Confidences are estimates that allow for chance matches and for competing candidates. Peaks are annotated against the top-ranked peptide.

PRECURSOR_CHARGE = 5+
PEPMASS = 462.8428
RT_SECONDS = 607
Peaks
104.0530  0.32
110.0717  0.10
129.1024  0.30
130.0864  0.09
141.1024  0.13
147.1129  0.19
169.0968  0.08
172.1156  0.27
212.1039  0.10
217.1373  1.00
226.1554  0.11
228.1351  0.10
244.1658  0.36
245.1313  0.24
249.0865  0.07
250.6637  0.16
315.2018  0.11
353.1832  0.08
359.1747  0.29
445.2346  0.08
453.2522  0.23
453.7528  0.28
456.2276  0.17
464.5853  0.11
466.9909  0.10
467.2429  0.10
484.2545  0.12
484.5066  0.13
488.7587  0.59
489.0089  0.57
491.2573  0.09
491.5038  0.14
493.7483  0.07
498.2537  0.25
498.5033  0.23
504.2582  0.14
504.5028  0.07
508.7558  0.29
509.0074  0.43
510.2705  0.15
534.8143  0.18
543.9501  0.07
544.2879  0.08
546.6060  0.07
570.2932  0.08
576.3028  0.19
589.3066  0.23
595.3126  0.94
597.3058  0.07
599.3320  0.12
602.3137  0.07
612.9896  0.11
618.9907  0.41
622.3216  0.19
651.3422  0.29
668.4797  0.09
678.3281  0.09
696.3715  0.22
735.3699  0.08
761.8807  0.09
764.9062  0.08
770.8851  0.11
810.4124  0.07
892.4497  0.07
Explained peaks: y1 +K 147.11, y2 +P 244.17, y3 +A 315.20, y5++ +GK 250.66, y10++ 534.81, y11++ +E 599.33, y13++ +GH 696.37, y13+++ 464.59, y14++ +H 764.91, y14+++ 510.27, y15+++ +T 543.95, y16+++ +P 576.30, y17+++ +G 595.31, y18+++ +A 618.99, y19+++ +P 651.34, b2 +MI 245.13, b3 +N 359.17, b4 +P 456.23, b13++ 678.33, y1-H2O 129.10, y1-NH3 130.09, y2-H2O 226.16, a2 217.14, internal PA-CO 141.10, internal PA 169.10, internal NP 212.10, internal IN 228.14, M immonium 104.05, H immonium 110.07, y15+++ isotope 544.29
Peptide matches:
1. MINPAGPTHGHEIRPSDGKAPK - 99%
Modified residues: none
Chemical formula: C99H160N32O30S
Precursor error: +3.3 ppm
Intensity explained: 55%
Protein: H(2)/formate:CoB-CoM heterodisulfide,ferredoxin reductase subunit A (hdrA, Q6LWL2)
Protein positions: 358-379

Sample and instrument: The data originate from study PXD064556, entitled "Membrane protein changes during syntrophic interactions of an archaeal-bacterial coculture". The study's record names Nitratidesulfovibrio vulgaris str. Hildenborough and Methanococcus maripaludis S2. Recorded for this sample: treatment: monoculture; material: whole cells; medium: CCMA medium, anaerobic, 37 °C; time: stationary phase. The protease here was trypsin. Instrument: Orbitrap Exploris 480 (fragmentation by HCD).